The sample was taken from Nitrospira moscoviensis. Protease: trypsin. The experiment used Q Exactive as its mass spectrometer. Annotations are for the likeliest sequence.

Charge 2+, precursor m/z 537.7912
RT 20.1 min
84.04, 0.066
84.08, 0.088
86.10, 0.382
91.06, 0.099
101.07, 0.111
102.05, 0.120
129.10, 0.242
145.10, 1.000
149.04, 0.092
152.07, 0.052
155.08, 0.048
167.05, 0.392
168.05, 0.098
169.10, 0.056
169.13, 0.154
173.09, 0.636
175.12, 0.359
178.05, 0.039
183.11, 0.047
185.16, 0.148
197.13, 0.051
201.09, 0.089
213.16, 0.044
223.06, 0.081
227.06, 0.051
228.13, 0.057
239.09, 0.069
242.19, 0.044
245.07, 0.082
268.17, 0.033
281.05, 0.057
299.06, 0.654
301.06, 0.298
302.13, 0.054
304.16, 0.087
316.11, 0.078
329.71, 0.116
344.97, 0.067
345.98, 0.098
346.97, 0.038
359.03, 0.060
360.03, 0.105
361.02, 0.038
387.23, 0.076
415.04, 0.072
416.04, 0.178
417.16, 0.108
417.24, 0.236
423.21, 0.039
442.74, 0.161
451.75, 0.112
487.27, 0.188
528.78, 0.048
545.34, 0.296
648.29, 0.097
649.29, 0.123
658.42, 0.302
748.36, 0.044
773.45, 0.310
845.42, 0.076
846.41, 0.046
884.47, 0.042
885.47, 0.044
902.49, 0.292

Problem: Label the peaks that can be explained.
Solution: 84.04 = E-H2O immonium; 84.08 = K-NH3 immonium; 86.10 = L/I immonium; 102.05 = E immonium; 145.10 = a2; 155.08 = b2-H2O; 173.09 = b2; 175.12 = y1; 201.09 = int AE; 227.06 = int ED-H2O; 242.19 = int LK; 245.07 = int ED; 302.13 = b3; 304.16 = y2; 316.11 = int AED; 329.71 = y5++; 387.23 = y6++; 417.16 = b4; 417.24 = y3; 442.74 = y7-H2O++; 451.75 = y7++; 487.27 = y8++; 528.78 = p-H2O++; 545.34 = y4; 658.42 = y5; 773.45 = y6; 885.47 = y7-NH3; 902.49 = y7

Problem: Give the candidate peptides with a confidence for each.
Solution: TAEDLKIER, secure